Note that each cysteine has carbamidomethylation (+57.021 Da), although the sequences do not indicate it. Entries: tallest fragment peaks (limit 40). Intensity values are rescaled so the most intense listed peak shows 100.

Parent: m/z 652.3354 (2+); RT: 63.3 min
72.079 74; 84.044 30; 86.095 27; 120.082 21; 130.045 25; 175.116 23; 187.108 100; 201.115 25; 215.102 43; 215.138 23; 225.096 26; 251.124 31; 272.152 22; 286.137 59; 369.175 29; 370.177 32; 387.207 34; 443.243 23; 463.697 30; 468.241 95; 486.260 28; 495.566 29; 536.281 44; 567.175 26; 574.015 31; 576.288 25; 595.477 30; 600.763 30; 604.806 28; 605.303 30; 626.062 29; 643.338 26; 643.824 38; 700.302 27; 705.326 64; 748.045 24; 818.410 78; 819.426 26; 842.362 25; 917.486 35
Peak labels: 175.116 -> y1 +R, 576.288 -> y4 +WQS, 705.326 -> y5 +E, 818.410 -> y6 +I, 917.486 -> y7 +V, 215.102 -> b2 +DV, 286.137 -> b3 +A, 486.260 -> b5 +TV, 536.281 -> y9-H2O++, 369.175 -> b4-H2O, 468.241 -> b5-H2O, 187.108 -> a2, 643.338 -> p-H2O++, 643.824 -> p-NH3++, 72.079 -> imm V, 84.044 -> imm E-H2O, 86.095 -> imm L/I
Assignment: DVATVIEWQSR (almost certain)
Calculated mass: 1302.6568 Da
Explained intensity: 57%
Species: Haloferax mediterranei
Neutral mass: 1302.656 Da
Residues the ladder does not order: D1-V2, W8-S10

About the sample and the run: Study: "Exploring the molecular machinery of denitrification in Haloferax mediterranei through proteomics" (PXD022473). The sample was taken from Haloferax mediterranei ATCC 33500. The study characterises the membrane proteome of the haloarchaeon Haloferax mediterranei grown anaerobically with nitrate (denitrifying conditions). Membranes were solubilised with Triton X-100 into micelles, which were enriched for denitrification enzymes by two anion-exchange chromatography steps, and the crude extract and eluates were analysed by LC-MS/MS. Recorded for this sample: strain: R-4 (ATCC 33500); material: membrane fraction (detergent micelles); genotype: wild type; treatment: anaerobic with 50 mM nitrate (denitrifying); time: 6 days anaerobic incubation; medium: 20% salt water with 0.5% yeast extract; extract: Triton X-100 solubilised membrane proteins; method: reversed-phase peptide LC, positive ESI QTOF, Auto MS/MS. Digestion protease: trypsin. Fragment ions were generated by CID.